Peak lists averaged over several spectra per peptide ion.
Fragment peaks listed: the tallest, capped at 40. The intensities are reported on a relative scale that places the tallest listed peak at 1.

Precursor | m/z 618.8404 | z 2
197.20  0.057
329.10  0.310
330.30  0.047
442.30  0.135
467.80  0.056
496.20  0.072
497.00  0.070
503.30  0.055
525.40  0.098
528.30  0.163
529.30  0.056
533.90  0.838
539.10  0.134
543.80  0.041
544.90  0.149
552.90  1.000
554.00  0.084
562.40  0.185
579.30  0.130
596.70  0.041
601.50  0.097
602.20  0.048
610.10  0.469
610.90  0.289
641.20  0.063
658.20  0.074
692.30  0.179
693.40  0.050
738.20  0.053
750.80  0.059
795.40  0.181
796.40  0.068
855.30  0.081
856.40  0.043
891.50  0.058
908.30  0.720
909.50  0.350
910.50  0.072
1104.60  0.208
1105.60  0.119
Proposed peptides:
* LGPNYLHIPVN 99%
Elemental formula: C58H89N15O15
Calculated monoisotopic mass: 1235.6663 Da
Bonds covered: 9 of 10
Protein match: Catalase (CAT, P04040)
Organism: Homo sapiens
Order taken from the database: P3-N4
Annotated peaks: b10 2+ at 552.90, y9 2+ at 533.90, b8 at 908.30, precursor-H2O 2+ at 610.10, y3 at 329.10, b10 at 1104.60, y10 2+ at 562.40, b7 at 795.40, y6 at 692.30, b5-NH3 at 528.30, y4 at 442.30, y5 at 579.30, b10 iso1 at 1105.60, y7 at 855.30, b6 at 658.20, b7 iso1 at 796.40, b6-NH3 at 641.20, b8-NH3 at 891.50, b5-NH3 iso1 at 529.30, b9 2+ at 503.30, y6 iso1 at 693.40, y7 iso1 at 856.40

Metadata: Sample: Homo sapiens. Precursor fragmentation: CID. Fragment tolerance: 0.5 m/z.